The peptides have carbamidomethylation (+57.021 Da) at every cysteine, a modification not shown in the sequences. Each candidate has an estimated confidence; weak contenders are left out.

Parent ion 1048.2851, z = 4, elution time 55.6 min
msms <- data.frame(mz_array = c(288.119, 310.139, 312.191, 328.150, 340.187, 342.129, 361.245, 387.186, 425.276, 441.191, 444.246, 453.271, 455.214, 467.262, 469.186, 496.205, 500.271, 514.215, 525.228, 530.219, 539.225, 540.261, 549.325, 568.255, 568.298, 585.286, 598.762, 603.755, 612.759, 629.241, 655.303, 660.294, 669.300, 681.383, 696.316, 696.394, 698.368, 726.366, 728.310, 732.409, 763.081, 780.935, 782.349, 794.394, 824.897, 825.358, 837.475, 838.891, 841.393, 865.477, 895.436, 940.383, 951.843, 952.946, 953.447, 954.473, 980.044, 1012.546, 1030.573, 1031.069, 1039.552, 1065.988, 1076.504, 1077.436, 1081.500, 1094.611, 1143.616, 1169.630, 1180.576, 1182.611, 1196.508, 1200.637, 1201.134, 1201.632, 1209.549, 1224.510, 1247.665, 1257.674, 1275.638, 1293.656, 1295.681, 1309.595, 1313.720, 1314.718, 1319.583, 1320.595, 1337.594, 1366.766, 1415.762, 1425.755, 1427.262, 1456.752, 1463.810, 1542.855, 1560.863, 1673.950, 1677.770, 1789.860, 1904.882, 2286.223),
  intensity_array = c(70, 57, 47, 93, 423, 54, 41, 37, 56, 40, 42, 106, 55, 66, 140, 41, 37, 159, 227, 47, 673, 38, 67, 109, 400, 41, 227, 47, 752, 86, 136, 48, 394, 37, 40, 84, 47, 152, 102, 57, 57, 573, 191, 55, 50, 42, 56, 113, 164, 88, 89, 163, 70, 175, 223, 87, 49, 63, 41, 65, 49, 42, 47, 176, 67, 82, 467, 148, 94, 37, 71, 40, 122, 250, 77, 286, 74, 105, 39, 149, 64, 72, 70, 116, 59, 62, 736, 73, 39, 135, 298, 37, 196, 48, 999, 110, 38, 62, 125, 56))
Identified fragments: nothing assigned
Putative peptide: unidentified
Measured neutral mass: 4189.111 Da

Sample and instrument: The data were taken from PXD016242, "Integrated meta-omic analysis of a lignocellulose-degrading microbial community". The sample: organism: SEM1b microbial consortium (Ruminiclostridium thermocellum, Coprothermobacter proteolyticus, Methanothermobacter thermautotrophicus and others); material: cells from culture; medium: spruce cellulose medium; time: 23 h. For digestion, trypsin was used. Mass spectrometer: Q Exactive. Fragmentation method: HCD.